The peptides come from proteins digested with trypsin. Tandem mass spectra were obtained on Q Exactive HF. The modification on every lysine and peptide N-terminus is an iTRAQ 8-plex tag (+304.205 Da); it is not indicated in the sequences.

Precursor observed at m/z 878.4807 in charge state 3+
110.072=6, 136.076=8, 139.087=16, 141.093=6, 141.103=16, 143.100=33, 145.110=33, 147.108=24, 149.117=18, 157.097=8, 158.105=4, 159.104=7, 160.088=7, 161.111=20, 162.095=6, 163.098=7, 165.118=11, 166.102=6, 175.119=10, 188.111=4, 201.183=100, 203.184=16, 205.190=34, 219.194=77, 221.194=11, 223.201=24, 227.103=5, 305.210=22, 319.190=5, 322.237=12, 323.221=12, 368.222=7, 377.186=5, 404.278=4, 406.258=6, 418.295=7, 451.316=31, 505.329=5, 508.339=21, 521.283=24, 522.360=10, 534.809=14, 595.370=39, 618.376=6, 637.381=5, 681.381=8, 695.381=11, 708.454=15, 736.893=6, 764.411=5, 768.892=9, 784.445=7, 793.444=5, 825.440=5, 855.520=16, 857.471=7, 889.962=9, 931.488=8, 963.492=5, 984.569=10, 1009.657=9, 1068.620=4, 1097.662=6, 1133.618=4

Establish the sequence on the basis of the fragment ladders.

The precursor is at m/z 878.4807, its charge is 3+, and its neutral mass is 2632.420 Da.

The y-ion series, read from the C-terminus, with a start of 19.018 (water plus a proton):
y1 451.316: +432.298 = K(+304.21)
y2 508.339: +57.023 = G
y3 595.370: +87.031 = S
y4 708.454: +113.084 = L/I
y5 855.520: +147.066 = F
y6 984.569: +129.049 = E
y7 1097.662: +113.093 = L/I
From the final y ion to the whole peptide (MH+): 1535.77 = an unresolved gap

For the b series, read from the N-terminus and start from a proton (1.007):
b1 406.258: +405.251 = T with the terminal +304.21
b2 521.283: +115.025 = D
b4 1068.620: +547.337 = a gap, perhaps D + K(+304.21)

The complement of y 1097.662 lies 468.15 from b 1068.620: an unresolved gap

That gives TD[547.337][468.15]LEFLSGK; these steps do not settle the rest. L = Leu or Ile.

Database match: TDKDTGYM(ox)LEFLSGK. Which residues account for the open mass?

547.337 Da is K(itraq8)D, whose residues add up to 547.327.
468.15 Da is TGYM(ox), whose residues add up to 468.168.
Calculated mass 2632.419 Da; observed 2632.420 Da.

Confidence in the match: 0.99
Peak annotations:
  136.076 Imm-Y
  305.210 tag ion
  406.258 b1
  451.316 y1
  508.339 y2
  521.283 b2
  534.809 b4 2+
  595.370 y3
  695.381 b7 2+
  708.454 y4
  764.411 DKDT internal
  768.892 b8 2+
  825.440 b9 2+
  855.520 y5
  889.962 b10 2+
  963.492 b11 2+
  984.569 y6
  1068.620 b4
  1097.662 y7